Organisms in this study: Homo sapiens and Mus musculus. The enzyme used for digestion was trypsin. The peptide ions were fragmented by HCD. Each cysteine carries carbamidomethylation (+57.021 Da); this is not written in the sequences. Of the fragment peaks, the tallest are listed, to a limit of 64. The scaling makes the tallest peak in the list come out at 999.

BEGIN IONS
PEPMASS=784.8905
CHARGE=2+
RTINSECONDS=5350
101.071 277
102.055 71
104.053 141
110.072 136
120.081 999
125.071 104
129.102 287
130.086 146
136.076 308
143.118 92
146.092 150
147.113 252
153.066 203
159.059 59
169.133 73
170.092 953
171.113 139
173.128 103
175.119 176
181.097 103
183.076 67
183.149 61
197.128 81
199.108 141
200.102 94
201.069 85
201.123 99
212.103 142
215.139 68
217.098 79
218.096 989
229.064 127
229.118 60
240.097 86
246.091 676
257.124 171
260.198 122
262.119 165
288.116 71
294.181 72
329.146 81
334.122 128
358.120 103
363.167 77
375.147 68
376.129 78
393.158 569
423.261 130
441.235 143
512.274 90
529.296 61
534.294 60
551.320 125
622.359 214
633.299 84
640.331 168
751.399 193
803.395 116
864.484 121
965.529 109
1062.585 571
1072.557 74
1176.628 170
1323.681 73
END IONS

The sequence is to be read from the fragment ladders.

The neutral mass of the precursor (m/z 784.8905, 2+) is 1567.766 Da.

Start at 19.018 (water plus a proton) and follow the y series from the C-terminus:
y1 147.113: +128.095 = K
y2 260.198: +113.085 = L/I
y3 423.261: +163.063 = Y
y4 551.320: +128.059 = Q
y5 622.359: +71.039 = A
y6 751.399: +129.040 = E
y7 864.484: +113.085 = L/I
y8 965.529: +101.045 = T
y9 1062.585: +97.056 = P
y10 1176.628: +114.043 = N
From the final y ion to the whole peptide (MH+): 392.15 = an open gap

b ladder, starting at 1.007 for a proton, read from the N-terminus:
b2 246.091: +245.084 = possibly M + N (order not shown)
b3 393.158: +147.067 = F

Together the steps give <gap 245.084>FNPTLEAQYLK, with each open stretch written as its mass. Mass does not tell L from I, so L stands for either.

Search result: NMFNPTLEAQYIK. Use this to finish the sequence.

Gap 245.084 -> NM (245.083)
Calculated mass 1567.770 Da; observed 1567.766 Da.

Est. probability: 0.99
Interpreted peaks:
ion	m/z
immonium Q	101.071
immonium E	102.055
immonium M	104.053
immonium F	120.081
y1-H2O	129.102
y1-NH3	130.086
immonium Y	136.076
y1	147.113
internal-PT-CO	171.113
internal-PT-H2O	181.097
internal-TL-H2O	197.128
internal-PT	199.108
internal-AQ	200.102
internal-NP	212.103
internal-TL	215.139
a2	218.096
b2-NH3	229.064
b2	246.091
y2	260.198
internal-FN	262.119
internal-EAQ	329.146
internal-AQY	363.167
b3-H2O	375.147
b3	393.158
y3	423.261
internal-PTLE	441.235
internal-PTLEA	512.274
y4-NH3	534.294
y4	551.320
y5	622.359
internal-PTLEAQ	640.331
y6	751.399
y7	864.484
y8	965.529
y9	1062.585
y10	1176.628